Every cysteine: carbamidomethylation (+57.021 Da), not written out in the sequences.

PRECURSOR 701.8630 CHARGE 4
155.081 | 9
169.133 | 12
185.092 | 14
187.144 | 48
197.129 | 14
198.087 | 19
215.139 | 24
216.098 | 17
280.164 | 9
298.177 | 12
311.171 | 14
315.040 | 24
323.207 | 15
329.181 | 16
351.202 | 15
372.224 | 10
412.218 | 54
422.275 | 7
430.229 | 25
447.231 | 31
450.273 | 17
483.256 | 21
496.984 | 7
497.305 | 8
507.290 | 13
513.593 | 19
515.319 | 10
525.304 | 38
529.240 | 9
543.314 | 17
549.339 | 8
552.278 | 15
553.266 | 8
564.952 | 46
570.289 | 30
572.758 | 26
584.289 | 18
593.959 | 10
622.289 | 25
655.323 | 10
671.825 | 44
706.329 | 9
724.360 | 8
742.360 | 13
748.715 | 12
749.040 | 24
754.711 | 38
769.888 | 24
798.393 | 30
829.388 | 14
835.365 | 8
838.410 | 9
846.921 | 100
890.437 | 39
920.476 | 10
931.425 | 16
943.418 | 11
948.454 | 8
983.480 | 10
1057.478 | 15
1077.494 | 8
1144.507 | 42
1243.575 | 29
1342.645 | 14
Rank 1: TLNTIPSLGQSPGPVVVSNNSSAHGSQR - high, 99%
Modifications: none
Explained intensity: 81%
Source protein: Pogo transposable element with ZNF domain (POGZ, Q7Z3K3)
Organism: Homo sapiens
Order not shown by the fragments: T1-L2, P6-Q10, P14-V15, G25-R28
What each peak is:
155.081 | 9 "int. PG"
169.133 | 12 "none"
185.092 | 14 "int. PS"
187.144 | 48 "a2"
197.129 | 14 "b2-18"
198.087 | 19 "int. NT-18"
215.139 | 24 "b2"
216.098 | 17 "int. NT"
280.164 | 9 "int. IPS-18"
298.177 | 12 "int. IPS"
311.171 | 14 "b3-18"
315.040 | 24 "none"
323.207 | 15 "none"
329.181 | 16 "b3"
351.202 | 15 "int. PGPV"
372.224 | 10 "none"
412.218 | 54 "b4-18"
422.275 | 7 "none"
430.229 | 25 "b4"
447.231 | 31 "y4"
450.273 | 17 "int. PGPVV"
483.256 | 21 "int. PSLGQ"
496.984 | 7 "none"
497.305 | 8 "none"
507.290 | 13 "none"
513.593 | 19 "y15^3"
515.319 | 10 "a5"
525.304 | 38 "b5-18"
529.240 | 9 "y10^2"
543.314 | 17 "b5"
549.339 | 8 "int. PGPVVV"
552.278 | 15 "none"
553.266 | 8 "none"
564.952 | 46 "y17^3"
570.289 | 30 "int. PSLGQS"
572.758 | 26 "y11^2"
584.289 | 18 "y5"
593.959 | 10 "y18^3"
622.289 | 25 "y12^2"
655.323 | 10 "y6"
671.825 | 44 "y13^2"
706.329 | 9 "none"
724.360 | 8 "none"
742.360 | 13 "y7"
748.715 | 12 "none"
749.040 | 24 "none"
754.711 | 38 "y23^3"
769.888 | 24 "y15^2"
798.393 | 30 "y16^2"
829.388 | 14 "y8"
835.365 | 8 "none"
838.410 | 9 "y17-17^2"
846.921 | 100 "y17^2"
890.437 | 39 "y18^2"
920.476 | 10 "none"
931.425 | 16 "none"
943.418 | 11 "none"
948.454 | 8 "none"
983.480 | 10 "none"
1057.478 | 15 "y10"
1077.494 | 8 "none"
1144.507 | 42 "y11"
1243.575 | 29 "y12"
1342.645 | 14 "y13"

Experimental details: organism=Homo sapiens. Method used for fragmentation: HCD.